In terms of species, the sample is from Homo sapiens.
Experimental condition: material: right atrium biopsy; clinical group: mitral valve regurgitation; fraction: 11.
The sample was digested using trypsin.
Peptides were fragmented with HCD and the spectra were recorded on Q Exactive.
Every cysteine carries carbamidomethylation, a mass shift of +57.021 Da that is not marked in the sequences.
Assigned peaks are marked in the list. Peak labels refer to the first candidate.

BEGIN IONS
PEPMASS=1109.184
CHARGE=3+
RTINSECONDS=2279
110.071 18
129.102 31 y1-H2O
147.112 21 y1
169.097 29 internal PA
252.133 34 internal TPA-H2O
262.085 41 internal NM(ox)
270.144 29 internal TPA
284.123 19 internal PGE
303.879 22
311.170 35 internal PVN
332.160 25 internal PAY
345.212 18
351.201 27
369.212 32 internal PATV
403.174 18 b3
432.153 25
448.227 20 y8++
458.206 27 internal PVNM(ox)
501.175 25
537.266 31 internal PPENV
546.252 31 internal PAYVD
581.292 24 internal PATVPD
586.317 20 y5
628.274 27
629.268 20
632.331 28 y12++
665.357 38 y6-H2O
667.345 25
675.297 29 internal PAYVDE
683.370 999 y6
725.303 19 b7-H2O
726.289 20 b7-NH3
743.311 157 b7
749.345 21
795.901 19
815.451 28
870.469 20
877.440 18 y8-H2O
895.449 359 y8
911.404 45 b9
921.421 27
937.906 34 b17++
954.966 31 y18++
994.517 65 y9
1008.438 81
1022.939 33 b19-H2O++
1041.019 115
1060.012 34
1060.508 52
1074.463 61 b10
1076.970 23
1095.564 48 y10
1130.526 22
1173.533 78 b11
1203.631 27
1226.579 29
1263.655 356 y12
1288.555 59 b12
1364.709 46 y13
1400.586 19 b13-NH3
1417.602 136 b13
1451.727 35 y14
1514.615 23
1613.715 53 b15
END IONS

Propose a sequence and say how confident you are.
NKCGPGEPAYVDEPVNM(ox)STPATVPDPPENVK (prob. 99%)

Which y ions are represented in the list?
y1, y5, y6, y8, y9, y10, y12, y13, y14 and y18.

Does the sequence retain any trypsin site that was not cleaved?
Missed sites: 1, after K2.

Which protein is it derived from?
Titin (TTN, Q8WZ42), residues 14492 to 14522.